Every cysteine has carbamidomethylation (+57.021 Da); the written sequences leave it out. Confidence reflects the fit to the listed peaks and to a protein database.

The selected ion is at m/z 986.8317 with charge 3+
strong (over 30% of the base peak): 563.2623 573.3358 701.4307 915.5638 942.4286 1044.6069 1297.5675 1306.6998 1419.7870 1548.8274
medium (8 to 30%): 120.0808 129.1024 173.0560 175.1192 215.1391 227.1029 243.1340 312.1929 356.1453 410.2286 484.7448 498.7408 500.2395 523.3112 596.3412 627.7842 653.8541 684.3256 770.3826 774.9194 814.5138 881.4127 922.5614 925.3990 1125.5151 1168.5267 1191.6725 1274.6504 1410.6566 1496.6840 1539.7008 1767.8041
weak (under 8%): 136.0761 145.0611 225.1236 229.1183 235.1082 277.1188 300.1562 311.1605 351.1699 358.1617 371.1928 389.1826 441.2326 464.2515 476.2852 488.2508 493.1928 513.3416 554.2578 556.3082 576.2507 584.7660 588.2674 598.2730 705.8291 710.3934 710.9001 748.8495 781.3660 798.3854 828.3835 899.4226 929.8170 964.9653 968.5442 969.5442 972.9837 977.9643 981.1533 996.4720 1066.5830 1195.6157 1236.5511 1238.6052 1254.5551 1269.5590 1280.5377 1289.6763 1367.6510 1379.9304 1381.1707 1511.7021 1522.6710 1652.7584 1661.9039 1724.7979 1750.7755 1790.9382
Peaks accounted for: y5 (573.3358), y11 (1306.6998), b8 (942.4286), b11 (1297.5675), y8 (915.5638), y6 (701.4307), y12 (1419.7870), y9 (1044.6069), y13 (1548.8274), y10 (1191.6725), y7 (814.5138), internal-PEE (356.1453), y1 (175.1192), b13 (1539.7008), y10(2+) (596.3412), b10 (1168.5267), internal-PE (227.1029), F immonium (120.0808), internal-EI (243.1340), b1 (173.0560), internal-TL (215.1391), b12 (1410.6566), b8-17 (925.3990), b15 (1767.8041), y11(2+) (653.8541), y13(2+) (774.9194), a1 (145.0611), b13-17 (1522.6710), internal-PEEIE (598.2730), precursor-17(3+) (981.1533), internal-EI-18 (225.1236), b11-17 (1280.5377), y12(2+) 13C (710.9001), y14 (1661.9039), b7 (828.3835), b12(2+) (705.8291), internal-FE (277.1188), y5-17 (556.3082), internal-EID (358.1617), y11-17 (1289.6763), b15-17 (1750.7755), internal-ID (229.1183), b10(2+) (584.7660), y12(2+) (710.3934), internal-DFET (493.1928), a13 (1511.7021), y4 (476.2852), b10-17(2+) (576.2507)
Candidate: (+43.01)-EPSLRDSNPEEIEIDFETLKPSTLR
Assignment confidence: 99%
Theoretical neutral mass: 2957.4618 Da
Mass error: +3.9 ppm
Share of listed intensity explained: 66%
Backbone bonds with an ion: 16 of 24
Protein: Bromodomain-containing protein 2 (BRD2, P25440)
Residues: 673-697
Residues the ladder does not order: P2-S7, P9-E10, S22-L24

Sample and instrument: Sample origin: Homo sapiens. Recorded for this sample: clinical group: histologically normal; time: adult; material: natural killer cells; extract: basic reversed-phase peptide fractionation; method: basic reversed-phase fractionation, LTQ Orbitrap Elite; fraction: 11. Proteins were cut into peptides with trypsin. Method used for fragmentation: HCD.